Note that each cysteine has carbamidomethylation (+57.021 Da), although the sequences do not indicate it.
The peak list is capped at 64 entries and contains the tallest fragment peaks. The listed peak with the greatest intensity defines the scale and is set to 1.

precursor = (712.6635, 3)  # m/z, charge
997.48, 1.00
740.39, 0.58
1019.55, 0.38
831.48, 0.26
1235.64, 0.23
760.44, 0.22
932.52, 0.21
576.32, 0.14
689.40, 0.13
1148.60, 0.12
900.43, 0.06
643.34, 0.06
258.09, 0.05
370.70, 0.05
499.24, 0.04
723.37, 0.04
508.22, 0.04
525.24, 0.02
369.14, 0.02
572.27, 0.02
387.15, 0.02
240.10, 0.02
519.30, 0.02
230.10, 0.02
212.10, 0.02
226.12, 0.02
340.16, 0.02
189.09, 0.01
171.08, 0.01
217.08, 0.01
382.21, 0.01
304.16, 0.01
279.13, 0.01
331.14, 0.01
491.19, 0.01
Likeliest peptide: (carb)-SVQQEPQNGGAPCPPLEER (35%); else something unlisted (65%)
Assignments:
997.48, 1.00 (y8)
740.39, 0.58 (y6)
1019.55, 0.38 (unassigned)
831.48, 0.26 (unassigned)
1235.64, 0.23 (unassigned)
760.44, 0.22 (unassigned)
932.52, 0.21 (unassigned)
576.32, 0.14 (unassigned)
689.40, 0.13 (unassigned)
1148.60, 0.12 (unassigned)
900.43, 0.06 (y7)
643.34, 0.06 (y5)
258.09, 0.05 (unassigned)
370.70, 0.05 (y6++)
499.24, 0.04 (y8++)
723.37, 0.04 (y6-NH3)
508.22, 0.04 (unassigned)
525.24, 0.02 (PQNGGA internal)
369.14, 0.02 (unassigned)
572.27, 0.02 (unassigned)
387.15, 0.02 (unassigned)
240.10, 0.02 (unassigned)
519.30, 0.02 (unassigned)
230.10, 0.02 (unassigned)
212.10, 0.02 (b2-H2O)
226.12, 0.02 (PQ internal)
340.16, 0.02 (b3-H2O)
189.09, 0.01 (unassigned)
171.08, 0.01 (unassigned)
217.08, 0.01 (unassigned)
382.21, 0.01 (unassigned)
304.16, 0.01 (y2)
279.13, 0.01 (unassigned)
331.14, 0.01 (unassigned)
491.19, 0.01 (unassigned)

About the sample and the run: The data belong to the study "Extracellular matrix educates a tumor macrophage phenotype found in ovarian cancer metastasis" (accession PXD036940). In terms of species, the sample is from Homo sapiens. Experimental condition: clinical group: ovarian cancer metastasis; extract: ECM enrichment, urea solubilization, trypsin digest. The digesting enzyme was trypsin. Note that the instrument was Q Exactive.